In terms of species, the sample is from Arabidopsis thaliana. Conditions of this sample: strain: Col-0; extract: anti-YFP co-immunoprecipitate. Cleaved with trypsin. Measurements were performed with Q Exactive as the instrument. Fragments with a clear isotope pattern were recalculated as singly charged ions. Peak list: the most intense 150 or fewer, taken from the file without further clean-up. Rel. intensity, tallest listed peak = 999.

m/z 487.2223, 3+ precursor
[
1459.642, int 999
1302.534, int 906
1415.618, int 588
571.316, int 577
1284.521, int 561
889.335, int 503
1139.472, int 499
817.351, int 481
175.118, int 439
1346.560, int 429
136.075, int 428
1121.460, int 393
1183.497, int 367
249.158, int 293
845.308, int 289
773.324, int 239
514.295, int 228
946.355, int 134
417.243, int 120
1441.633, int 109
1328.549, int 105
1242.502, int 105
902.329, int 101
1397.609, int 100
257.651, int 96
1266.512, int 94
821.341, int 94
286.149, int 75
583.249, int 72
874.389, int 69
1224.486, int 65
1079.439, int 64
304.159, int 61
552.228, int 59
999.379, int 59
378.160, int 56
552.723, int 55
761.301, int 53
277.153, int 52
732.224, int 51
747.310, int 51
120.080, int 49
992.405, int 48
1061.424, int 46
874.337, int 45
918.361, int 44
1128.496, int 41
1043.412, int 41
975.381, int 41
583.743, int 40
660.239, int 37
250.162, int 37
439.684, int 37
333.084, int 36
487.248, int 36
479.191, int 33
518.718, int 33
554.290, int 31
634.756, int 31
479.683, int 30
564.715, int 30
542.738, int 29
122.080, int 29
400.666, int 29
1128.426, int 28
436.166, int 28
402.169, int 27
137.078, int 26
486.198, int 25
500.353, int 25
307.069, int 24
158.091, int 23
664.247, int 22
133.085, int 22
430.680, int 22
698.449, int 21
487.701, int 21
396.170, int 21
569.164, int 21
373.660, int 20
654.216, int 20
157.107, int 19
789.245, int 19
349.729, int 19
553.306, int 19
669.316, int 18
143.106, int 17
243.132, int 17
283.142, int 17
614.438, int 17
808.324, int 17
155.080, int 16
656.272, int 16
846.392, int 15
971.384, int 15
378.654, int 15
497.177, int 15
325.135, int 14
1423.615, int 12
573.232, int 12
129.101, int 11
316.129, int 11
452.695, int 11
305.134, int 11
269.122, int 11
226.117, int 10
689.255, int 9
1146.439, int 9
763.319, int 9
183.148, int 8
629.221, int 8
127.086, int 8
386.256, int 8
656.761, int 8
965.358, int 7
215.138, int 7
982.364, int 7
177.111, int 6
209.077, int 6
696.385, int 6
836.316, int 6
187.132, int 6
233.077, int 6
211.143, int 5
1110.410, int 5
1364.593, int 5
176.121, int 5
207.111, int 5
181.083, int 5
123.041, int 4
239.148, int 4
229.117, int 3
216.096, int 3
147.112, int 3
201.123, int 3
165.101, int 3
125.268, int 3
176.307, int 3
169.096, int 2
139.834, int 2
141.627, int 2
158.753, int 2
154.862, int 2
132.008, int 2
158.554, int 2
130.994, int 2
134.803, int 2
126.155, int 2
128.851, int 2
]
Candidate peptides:
* LYFNTPDGPLER plus a calcium ion in place of two protons (+37.947 Da), site not determined - 0.90
Neutral mass: 1458.645 Da
Annotated peaks: 120.080 -> Imm-F, 127.086 -> int GP-CO, 136.075 -> Imm-Y, 137.078 -> Imm-Y+i, 155.080 -> int GP, 157.107 -> y1-H2O, 158.091 -> y1-NH3, 175.118 -> y1, 176.121 -> y1+i, 183.148 -> int PL-CO, 211.143 -> int PL, 215.138 -> int LE-CO, 216.096 -> int NT, 243.132 -> int LE, 249.158 -> a2, 250.162 -> a2+i, 257.651 -> y4^2, 277.153 -> b2, 286.149 -> y2-H2O, 304.159 -> y2, 402.169 -> y7-H2O^2, 417.243 -> y3, 452.695 -> y8-H2O^2, 514.295 -> y4, 518.718 -> y9^2, 553.306 -> y5-H2O, 554.290 -> y5-NH3, 571.316 -> y5, 583.249 -> y10-H2O^2, 583.743 -> y10-NH3^2, 821.341 -> y7, 889.335 -> b7, 918.361 -> a8, 946.355 -> b8, 1043.412 -> b9, 1139.472 -> b10-NH3, 1183.497 -> y10, 1328.549 -> y11-H2O, 1346.560 -> y11, 1459.642 -> p